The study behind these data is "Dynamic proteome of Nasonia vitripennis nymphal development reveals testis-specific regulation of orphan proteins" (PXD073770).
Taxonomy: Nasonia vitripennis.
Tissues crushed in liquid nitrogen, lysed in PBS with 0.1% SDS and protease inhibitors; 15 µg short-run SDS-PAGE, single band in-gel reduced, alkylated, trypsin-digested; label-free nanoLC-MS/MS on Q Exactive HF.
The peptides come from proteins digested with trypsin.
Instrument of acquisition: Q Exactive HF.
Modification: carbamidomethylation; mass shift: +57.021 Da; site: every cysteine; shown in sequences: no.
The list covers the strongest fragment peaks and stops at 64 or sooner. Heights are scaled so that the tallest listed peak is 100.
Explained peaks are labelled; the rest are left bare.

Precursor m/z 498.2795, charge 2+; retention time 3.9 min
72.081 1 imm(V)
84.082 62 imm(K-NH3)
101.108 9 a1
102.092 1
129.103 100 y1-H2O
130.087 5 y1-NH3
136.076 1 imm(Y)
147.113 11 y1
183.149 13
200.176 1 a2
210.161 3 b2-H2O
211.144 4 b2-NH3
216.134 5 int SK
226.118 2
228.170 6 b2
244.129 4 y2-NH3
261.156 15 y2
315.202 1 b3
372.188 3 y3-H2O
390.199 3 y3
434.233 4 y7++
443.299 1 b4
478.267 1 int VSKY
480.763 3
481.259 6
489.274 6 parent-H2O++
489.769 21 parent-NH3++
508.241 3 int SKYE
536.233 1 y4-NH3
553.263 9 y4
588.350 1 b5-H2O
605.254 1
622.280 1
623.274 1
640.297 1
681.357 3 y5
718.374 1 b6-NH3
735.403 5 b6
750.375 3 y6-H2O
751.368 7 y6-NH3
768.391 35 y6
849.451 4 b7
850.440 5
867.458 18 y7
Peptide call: KVSKYENK
Match confidence: 0.99
Modifications: none; Precursor error: -0.3 ppm; Precursor neutral mass: 994.544 Da